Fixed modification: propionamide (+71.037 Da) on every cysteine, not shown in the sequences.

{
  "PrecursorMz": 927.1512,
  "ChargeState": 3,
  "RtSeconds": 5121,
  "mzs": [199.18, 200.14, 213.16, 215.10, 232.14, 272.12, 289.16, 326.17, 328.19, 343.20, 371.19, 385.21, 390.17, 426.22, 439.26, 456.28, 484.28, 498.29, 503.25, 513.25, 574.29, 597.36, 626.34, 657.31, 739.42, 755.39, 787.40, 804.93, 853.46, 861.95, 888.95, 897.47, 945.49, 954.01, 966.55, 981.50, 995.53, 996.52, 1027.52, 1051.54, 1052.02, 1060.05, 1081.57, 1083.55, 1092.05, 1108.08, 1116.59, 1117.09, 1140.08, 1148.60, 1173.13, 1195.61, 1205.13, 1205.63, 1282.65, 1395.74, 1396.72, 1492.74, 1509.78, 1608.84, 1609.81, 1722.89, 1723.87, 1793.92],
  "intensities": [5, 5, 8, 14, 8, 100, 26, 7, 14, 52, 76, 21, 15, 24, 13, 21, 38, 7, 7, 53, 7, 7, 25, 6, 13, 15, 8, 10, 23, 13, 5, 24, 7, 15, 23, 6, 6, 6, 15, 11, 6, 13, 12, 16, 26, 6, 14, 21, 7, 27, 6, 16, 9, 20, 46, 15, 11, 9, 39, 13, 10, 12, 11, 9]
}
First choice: GVDVIIEM[Oxidation]LANVNLSNDLNLLSHGGR
Assignment confidence: 99%
PTMs: oxidation on M8
Elemental formula: C118H199N35O40S
Mass error: -0.6 ppm
Share of listed intensity explained: 86%
Bond coverage: 22 of 25
From protein: Zeta-crystallin (CRYZ, O97764)
Residues whose order the peaks leave open: G1-D3, G25-R26
Matched peaks: {"y(2)": 232.14, "y(3)": 289.16, "y(4)": 426.22, "y(5)": 513.25, "y(6)": 626.34, "y(7)": 739.42, "y(8)": 853.46, "y(9)": 966.55, "y(10)": 1081.57, "y(11)": 1195.61, "y(12)": 1282.65, "y(13)": 1395.74, "y(14)": 1509.78, "y(14)++": 755.39, "y(15)": 1608.84, "y(15)++": 804.93, "y(16)": 1722.89, "y(16)++": 861.95, "y(17)": 1793.92, "y(17)++": 897.47, "y(18)++": 954.01, "y(19)++": 1027.52, "y(20)++": 1092.05, "y(21)++": 1148.60, "y(22)++": 1205.13, "b(3)": 272.12, "b(4)": 371.19, "b(5)": 484.28, "b(6)": 597.36, "y(14)-NH3": 1492.74, "y(17)-NH3++": 888.95, "y(18)-NH3++": 945.49, "y(19)-CH4SO++": 995.53, "y(20)-CH4SO++": 1060.05, "y(21)-CH4SO++": 1116.59, "y(21)-NH3++": 1140.08, "y(22)-CH4SO++": 1173.13, "a(4)": 343.20, "a(5)": 456.28, "int. VI": 213.16, "int. VD": 215.10, "int. DVI": 328.19, "int. IEM[Oxidation]": 390.17, "int. IIEM[Oxidation]": 503.25, "y(21)-CH4SO++ isotope": 1117.09, "y(22)++ isotope": 1205.63}

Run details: The sample comes from Bos taurus. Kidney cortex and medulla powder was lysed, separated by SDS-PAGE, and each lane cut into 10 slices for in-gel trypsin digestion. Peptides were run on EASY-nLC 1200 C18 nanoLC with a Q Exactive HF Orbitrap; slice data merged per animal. Sample details: strain: German Holstein; material: kidney cortex and medulla; medium: total mixed ration, 15% crude protein. The protease used was trypsin. The mass spectrometer used for acquisition was Q Exactive HF.